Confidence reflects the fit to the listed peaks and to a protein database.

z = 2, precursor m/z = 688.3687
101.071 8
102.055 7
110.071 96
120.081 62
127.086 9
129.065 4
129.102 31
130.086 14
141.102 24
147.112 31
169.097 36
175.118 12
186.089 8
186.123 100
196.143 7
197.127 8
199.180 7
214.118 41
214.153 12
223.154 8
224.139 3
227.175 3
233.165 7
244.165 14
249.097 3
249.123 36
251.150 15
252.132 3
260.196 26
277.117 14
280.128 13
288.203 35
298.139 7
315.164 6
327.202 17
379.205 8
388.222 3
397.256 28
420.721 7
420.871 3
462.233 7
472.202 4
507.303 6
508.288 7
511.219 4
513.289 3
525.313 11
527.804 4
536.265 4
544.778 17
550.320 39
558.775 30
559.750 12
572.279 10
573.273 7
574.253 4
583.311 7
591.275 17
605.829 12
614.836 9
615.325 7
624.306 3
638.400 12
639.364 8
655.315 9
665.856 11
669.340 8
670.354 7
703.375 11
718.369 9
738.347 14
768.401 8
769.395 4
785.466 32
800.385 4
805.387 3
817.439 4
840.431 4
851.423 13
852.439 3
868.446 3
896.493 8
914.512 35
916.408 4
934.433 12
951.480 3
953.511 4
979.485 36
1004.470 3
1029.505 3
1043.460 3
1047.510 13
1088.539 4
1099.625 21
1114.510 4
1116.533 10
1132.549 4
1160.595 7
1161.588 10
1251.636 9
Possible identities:
1. FEK[Carbamidomethyl]EFLQHIK (90%)
Modified residues: carbamidomethylation on K3 | Theoretical neutral mass: 1374.7296 Da | Precursor error: -4.9 ppm | Bond coverage: 9 of 9 | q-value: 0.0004 | Observed mass: 1374.723 Da
Ions assigned: 110.071 = immonium H | 120.081 = immonium F | 550.320 = y8(2+) | 249.123 = a2 | 979.485 = b7 | 914.512 = y7 | 785.466 = y6 | 129.102 = y1-18 | 147.112 = y1 | 558.775 = b8(2+) | 397.256 = y3 | 260.196 = y2 | 1099.625 = y8 | 591.275 = b4 | 251.150 = int(HI) | 277.117 = b2 | 738.347 = b5 | 130.086 = y1-17 | 851.423 = b6 | 638.400 = y5 | 605.829 = y9-18(2+) | 525.313 = y4 | 1116.533 = b8 | 614.836 = y9(2+) | 379.205 = int(LQH) | 896.493 = y7-18 | 223.154 = int(HI-28) | 101.071 = immonium Q | 615.325 = b9(2+) | 102.055 = immonium E | 508.288 = y4-17 | 462.233 = b3 | 315.164 = int(EK[Carbamidomethyl]) | 507.303 = y4-18 | 574.253 = b4-17

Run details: Derived from Drosophila melanogaster. Recorded for this sample: material: flight muscle. The proteins underwent trypsin digestion. MS instrument: Q Exactive HF | fragmentation: HCD.